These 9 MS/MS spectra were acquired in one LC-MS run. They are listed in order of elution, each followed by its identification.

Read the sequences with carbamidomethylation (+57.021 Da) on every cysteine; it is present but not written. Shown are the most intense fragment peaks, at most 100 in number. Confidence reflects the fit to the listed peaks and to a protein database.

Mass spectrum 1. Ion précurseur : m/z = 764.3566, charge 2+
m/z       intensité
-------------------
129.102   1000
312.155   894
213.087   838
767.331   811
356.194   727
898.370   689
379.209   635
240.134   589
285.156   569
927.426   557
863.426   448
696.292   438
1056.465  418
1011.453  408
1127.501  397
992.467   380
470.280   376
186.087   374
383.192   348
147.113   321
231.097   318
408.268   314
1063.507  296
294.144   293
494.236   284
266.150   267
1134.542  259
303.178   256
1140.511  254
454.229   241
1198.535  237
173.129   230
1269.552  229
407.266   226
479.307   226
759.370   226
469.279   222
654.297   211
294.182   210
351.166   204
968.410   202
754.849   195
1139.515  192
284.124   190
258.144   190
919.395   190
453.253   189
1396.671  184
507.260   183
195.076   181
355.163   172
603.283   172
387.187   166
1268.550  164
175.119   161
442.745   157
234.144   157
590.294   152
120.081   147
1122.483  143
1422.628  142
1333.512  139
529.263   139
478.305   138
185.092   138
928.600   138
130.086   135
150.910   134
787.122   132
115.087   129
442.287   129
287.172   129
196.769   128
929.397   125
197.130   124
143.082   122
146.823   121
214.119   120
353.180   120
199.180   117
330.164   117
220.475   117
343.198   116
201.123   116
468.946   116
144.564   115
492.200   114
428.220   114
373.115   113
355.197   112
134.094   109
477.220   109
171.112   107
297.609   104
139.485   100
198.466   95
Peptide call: ETVAAESSVM(ox)CLSK
How sure: confident, 99%
Other possibilities: none close
PTMs: oxidation on M10
Error: +2.0 ppm
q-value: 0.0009
Stretches of unproven order: E1-T2, S7-V9, C11-L12
Peak assignments: y1-H2O (129.102); b3-H2O (312.155); b2-H2O (213.087); y8 (927.426); y8-CH4SO (863.426); y9 (1056.465); y10 (1127.501); y9-CH4SO (992.467); b4-H2O (383.192); y1 (147.113); b2 (231.097); y10-CH4SO (1063.507); y11-CH4SO (1134.542); b5-H2O (454.229); y11 (1198.535); y5 (654.297); y4 (507.260); y2 (234.144); y5-CH4SO (590.294); y1-NH3 (130.086); b3 (330.164); TVAA internal (343.198)

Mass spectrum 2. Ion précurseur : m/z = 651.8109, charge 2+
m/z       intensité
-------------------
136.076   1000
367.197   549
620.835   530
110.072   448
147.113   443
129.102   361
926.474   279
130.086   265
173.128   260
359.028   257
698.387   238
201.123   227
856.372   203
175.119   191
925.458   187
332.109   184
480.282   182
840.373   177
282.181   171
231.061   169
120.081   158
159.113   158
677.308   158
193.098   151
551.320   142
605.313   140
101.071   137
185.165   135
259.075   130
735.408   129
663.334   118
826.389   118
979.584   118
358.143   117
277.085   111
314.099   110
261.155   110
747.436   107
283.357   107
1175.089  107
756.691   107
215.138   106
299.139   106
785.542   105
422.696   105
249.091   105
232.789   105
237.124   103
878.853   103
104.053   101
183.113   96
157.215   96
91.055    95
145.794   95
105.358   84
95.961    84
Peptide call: M(ox)TQNNFAIGYK
How sure: confident, 99%
Other possibilities: none close
PTMs: oxidation on M1
Error: -0.1 ppm
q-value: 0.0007
Stretches of unproven order: M1-T2, G9-Y10
Peak assignments: imm Y (136.076); y3 (367.197); y1 (147.113); y1-H2O (129.102); y8 (926.474); y1-NH3 (130.086); y6 (698.387); y4 (480.282); imm F (120.081); y5 (551.320); imm Q (101.071); b2 (249.091); imm M (104.053)

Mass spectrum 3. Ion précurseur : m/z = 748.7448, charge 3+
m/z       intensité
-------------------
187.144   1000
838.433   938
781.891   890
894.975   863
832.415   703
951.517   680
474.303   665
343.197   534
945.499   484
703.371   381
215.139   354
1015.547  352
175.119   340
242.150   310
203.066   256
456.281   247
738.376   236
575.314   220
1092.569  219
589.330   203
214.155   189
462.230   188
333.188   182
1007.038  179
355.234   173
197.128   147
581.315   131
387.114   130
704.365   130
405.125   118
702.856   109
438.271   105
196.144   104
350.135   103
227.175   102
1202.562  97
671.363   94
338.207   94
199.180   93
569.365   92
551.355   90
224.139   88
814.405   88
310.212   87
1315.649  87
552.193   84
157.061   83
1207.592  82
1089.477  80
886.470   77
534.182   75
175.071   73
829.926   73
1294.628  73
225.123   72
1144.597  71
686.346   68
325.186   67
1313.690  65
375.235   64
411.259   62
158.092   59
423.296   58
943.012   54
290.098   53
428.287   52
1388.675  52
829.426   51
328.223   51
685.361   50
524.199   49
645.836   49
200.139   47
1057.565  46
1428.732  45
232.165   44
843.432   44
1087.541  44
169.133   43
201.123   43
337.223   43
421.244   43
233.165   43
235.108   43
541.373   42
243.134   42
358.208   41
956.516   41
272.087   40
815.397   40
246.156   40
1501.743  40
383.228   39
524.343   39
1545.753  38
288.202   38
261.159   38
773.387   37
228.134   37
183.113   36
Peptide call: TLQLLLSANESTLRDDVSLR
How sure: confident, 99%
Other possibilities: none close
PTMs: none
Error: +0.2 ppm
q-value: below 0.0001
Stretches of unproven order: T1-L2, S11-D15
Peak assignments: a2 (187.144); y15++ (838.433); y14++ (781.891); y16++ (894.975); y17++ (951.517); y4 (474.303); b3 (343.197); b2 (215.139); y18++ (1015.547); y1 (175.119); LQ internal (242.150); b4 (456.281); y13++ (738.376); y5 (589.330); LQ-CO internal (214.155); y18-NH3++ (1007.038); LQL internal (355.234); b2-H2O (197.128); y10++ (581.315); y12++ (702.856); b4-H2O (438.271); LL internal (227.175); LL-CO internal (199.180); b5 (569.365); b5-H2O (551.355); y16-NH3++ (886.470); y15-NH3++ (829.926); y10-NH3 (1144.597); y6-H2O (686.346); b3-H2O (325.186); y3 (375.235); y1-NH3 (158.092); y17-NH3++ (943.012); a4 (428.287); y15-H2O++ (829.426); y11++ (645.836); y9-NH3 (1057.565); y7-NH3 (843.432); LS internal (201.123); a5 (541.373); y3-NH3 (358.208); y8-NH3 (956.516); y14-NH3 (1545.753); y2 (288.202); LS-H2O internal (183.113)

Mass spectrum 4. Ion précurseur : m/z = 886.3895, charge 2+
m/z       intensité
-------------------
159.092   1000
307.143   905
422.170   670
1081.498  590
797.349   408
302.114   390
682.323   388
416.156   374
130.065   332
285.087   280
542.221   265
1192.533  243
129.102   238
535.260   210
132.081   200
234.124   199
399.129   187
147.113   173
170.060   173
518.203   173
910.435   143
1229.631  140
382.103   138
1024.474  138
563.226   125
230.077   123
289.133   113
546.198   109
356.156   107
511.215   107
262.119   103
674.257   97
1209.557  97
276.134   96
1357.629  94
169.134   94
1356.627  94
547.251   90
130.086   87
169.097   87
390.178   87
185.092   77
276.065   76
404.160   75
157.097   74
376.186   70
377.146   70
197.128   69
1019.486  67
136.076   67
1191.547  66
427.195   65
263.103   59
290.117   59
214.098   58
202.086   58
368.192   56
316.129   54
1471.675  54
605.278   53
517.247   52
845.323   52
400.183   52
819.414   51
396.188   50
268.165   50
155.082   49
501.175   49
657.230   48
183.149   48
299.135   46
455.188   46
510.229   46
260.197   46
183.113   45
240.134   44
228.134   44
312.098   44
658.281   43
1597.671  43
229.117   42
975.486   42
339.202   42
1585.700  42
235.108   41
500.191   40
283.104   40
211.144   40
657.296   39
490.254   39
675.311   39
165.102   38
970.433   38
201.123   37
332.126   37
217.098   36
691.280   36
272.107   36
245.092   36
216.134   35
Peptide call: WDNFQGNIDFIDCK
How sure: confident, 99%
Other possibilities: none close
PTMs: only the fixed ones
Error: -1.5 ppm
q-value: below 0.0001
Stretches of unproven order: F10-I11
Peak assignments: imm W (159.092); y2 (307.143); y3 (422.170); y9 (1081.498); y6 (797.349); b2 (302.114); y5 (682.323); b3 (416.156); y10-NH3 (1192.533); y1-H2O (129.102); NF-CO internal (234.124); b3-NH3 (399.129); y1 (147.113); y7 (910.435); y8 (1024.474); b4 (563.226); DN internal (230.077); y2-H2O (289.133); b4-NH3 (546.198); NF internal (262.119); b5-NH3 (674.257); y10 (1209.557); FQ internal (276.134); y11 13C (1357.629); y11 (1356.627); y1-NH3 (130.086); NFQ internal (390.178); DC internal (276.065); y3-H2O (404.160); IDF internal (376.186); DNF internal (377.146); y10-H2O (1191.547); DF internal (263.103); y2-NH3 (290.117); y10++ (605.278); y4-H2O (517.247); b7-NH3 (845.323); GNID internal (400.183); NI internal (228.134); ID internal (229.117); y13 (1585.700); DF-CO internal (235.108); ID-CO internal (201.123); b5 (691.280)

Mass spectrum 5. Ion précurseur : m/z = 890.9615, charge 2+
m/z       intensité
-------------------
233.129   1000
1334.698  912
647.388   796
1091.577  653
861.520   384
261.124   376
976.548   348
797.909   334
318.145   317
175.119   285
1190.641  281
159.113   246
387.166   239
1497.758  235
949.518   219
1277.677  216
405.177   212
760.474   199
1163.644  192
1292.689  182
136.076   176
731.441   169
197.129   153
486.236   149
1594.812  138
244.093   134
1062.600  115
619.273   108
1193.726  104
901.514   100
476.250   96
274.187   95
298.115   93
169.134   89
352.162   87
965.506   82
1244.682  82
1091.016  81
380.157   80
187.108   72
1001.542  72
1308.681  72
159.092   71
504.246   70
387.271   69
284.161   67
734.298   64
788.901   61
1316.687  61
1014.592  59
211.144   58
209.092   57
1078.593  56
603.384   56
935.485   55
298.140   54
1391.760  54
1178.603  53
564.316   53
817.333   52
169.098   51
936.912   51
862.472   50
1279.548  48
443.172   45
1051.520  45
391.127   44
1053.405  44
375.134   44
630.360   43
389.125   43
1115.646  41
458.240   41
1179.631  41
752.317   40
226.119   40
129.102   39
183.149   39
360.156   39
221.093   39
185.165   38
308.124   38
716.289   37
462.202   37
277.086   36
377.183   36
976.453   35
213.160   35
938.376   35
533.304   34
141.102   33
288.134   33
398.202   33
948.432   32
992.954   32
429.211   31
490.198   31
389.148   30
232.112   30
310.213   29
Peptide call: SVPYGSVDDTLPYLVR
How sure: confident, 99%
Other possibilities: none close
PTMs: none
Error: +2.3 ppm
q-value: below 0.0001
Stretches of unproven order: S1-V2, P12-Y13
Peak assignments: PY-CO internal (233.129); y12 (1334.698); y5 (647.388); y9 (1091.577); y7 (861.520); PY internal (261.124); y8 (976.548); y14++ (797.909); PYG internal (318.145); y1 (175.119); y10 (1190.641); a2 (159.113); y13 (1497.758); y11 (1277.677); PYGS internal (405.177); y6 (760.474); imm Y (136.076); VP internal (197.129); b5-H2O (486.236); y14 (1594.812); PYGSVD internal (619.273); a5 (476.250); y2 (274.187); VP-CO internal (169.134); b2 (187.108); b5 (504.246); y3 (387.271); b3 (284.161); y14-H2O++ (788.901); y12-H2O (1316.687); LP internal (211.144); b2-H2O (169.098); y5-NH3 (630.360); LP-CO internal (183.149); YG internal (221.093); LV-CO internal (185.165); YGS internal (308.124); LV internal (213.160); y4-NH3 (533.304); b4-H2O (429.211)

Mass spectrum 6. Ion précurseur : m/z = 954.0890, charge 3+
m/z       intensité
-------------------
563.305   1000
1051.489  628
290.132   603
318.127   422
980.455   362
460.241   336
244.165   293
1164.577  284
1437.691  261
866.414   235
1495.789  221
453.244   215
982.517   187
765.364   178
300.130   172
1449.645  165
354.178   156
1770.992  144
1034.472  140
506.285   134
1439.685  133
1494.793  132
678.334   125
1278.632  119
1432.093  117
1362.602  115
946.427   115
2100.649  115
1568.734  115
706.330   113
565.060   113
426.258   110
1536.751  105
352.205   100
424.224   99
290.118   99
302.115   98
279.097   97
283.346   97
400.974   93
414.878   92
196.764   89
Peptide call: MWTTNGTQADWMCLLANTSDGPPHR
How sure: probable, 90%
Other possibilities: none close
PTMs: only the fixed ones
Error: -2.6 ppm
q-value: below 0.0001
Stretches of unproven order: M1-W2, T3-W11, C13-L14, P22-R25
Peak assignments: y5 (563.305); y10 (1051.489); a2 (290.132); b2 (318.127); y9 (980.455); y11 (1164.577); y13 (1437.691); y8 (866.414); y7 (765.364); y10-NH3 (1034.472); y4 (506.285); y6 (678.334); y14 (1568.734); DW internal (302.115)

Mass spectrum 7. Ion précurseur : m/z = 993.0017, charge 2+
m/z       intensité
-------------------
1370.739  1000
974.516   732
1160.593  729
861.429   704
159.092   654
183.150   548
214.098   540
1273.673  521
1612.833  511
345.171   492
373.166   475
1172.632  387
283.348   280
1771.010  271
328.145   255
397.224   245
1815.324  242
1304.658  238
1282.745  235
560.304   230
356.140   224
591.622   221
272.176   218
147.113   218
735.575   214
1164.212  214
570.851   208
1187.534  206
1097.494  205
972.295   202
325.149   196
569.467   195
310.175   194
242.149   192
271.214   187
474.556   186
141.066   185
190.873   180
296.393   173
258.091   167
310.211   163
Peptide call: WWGGQPIWITAEEQGVK
How sure: confident, 99%
Other possibilities: none close
PTMs: none
Error: +2.3 ppm
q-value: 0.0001
Stretches of unproven order: G3-Q5, T10-E12, E13-V16
Peak assignments: y12 (1370.739); y9 (974.516); y10 (1160.593); y8 (861.429); imm W (159.092); y11 (1273.673); y15 (1612.833); a2 (345.171); b2 (373.166); PIW internal (397.224); y5 (560.304); y1 (147.113)

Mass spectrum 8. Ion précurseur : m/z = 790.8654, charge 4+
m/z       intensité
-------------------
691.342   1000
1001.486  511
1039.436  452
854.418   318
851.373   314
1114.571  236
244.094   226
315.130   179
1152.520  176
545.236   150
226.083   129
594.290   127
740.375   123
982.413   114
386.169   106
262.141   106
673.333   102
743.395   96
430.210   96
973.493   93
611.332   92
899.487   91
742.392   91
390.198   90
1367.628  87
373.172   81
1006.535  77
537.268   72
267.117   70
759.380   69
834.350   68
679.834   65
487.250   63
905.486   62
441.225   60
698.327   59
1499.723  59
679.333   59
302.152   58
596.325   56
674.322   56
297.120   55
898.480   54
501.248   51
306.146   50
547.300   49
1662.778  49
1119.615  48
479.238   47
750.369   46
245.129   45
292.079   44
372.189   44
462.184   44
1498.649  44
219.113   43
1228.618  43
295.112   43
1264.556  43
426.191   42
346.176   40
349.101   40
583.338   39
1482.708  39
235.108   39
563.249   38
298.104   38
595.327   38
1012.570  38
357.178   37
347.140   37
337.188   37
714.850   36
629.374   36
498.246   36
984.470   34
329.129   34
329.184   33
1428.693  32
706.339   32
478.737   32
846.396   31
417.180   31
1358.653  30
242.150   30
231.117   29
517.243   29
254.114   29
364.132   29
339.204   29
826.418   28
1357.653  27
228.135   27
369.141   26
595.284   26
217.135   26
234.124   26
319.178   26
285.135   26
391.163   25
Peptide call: GVFHGIENFINEAAYMSQLGMCPGFQDK
How sure: confident, 99%
Other possibilities: none close
PTMs: only the fixed ones
Error: +2.3 ppm
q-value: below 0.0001
Stretches of unproven order: G1-H4, M16-Q18, D27-K28
Peak assignments: y6 (691.342); b9 (1001.486); y9 (1039.436); b8 (854.418); y7 (851.373); b10 (1114.571); EN internal (244.094); NEA internal (315.130); y10 (1152.520); PGFQD internal (545.236); EN-H2O internal (226.083); y5 (594.290); b7 (740.375); y8 (982.413); NEAA internal (386.169); y2 (262.141); y6-H2O (673.333); QLGM internal (430.210); a9 (973.493); b6 (611.332); y3 (390.198); y3-NH3 (373.172); y4 (537.268); YM-CO internal (267.117); y7-NH3 (834.350); b12++ 13C (679.834); b4 (441.225); b14 (1499.723); b12++ (679.333); LGM internal (302.152); y6-NH3 (674.322); NEA-H2O internal (297.120); b9++ (501.248); AAY internal (306.146); b14++ (750.369); MC internal (292.079); y3-H2O (372.189); LGMC internal (462.184); y13 (1498.649); b11 (1228.618); YM internal (295.112); y7++ (426.191); y6++ (346.176); GMC internal (349.101); a6 (583.338); b14-NH3 (1482.708); AY internal (235.108); IEN internal (357.178); MSQ internal (347.140); b13++ (714.850); b5 (498.246); MSQ-H2O internal (329.129); SQL internal (329.184); b13 (1428.693); b13-NH3++ (706.339); b12 13C (1358.653); QL internal (242.150); a8 (826.418); b12 (1357.653); IN internal (228.135); FH internal (285.135); ENF internal (391.163)

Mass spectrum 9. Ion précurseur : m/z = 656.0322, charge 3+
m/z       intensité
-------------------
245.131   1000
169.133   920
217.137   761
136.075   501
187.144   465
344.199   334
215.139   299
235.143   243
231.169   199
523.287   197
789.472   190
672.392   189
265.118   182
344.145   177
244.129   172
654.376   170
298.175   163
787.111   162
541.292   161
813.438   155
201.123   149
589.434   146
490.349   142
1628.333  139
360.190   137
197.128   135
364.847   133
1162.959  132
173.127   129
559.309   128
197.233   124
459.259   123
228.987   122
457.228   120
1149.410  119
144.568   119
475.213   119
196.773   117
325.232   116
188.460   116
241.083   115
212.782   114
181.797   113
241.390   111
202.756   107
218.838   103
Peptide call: LMVYTIDDLIDKLTTLV
How sure: probable, 90%
Other possibilities: none close
PTMs: none
Error: +0.2 ppm
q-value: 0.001
Stretches of unproven order: L1-M2, Y4-I10, D11-T15, L16-V17
Peak assignments: b2 (245.131); a2 (217.137); imm Y (136.075); b3 (344.199); y2 (231.169); y7 (789.472); IDD internal (344.145); IDDL internal (457.228)

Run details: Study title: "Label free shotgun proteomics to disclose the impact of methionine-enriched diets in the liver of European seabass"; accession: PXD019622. Organism of origin: Dicentrarchus labrax. Protein cleavage by trypsin. Analysis was carried out on Q Exactive.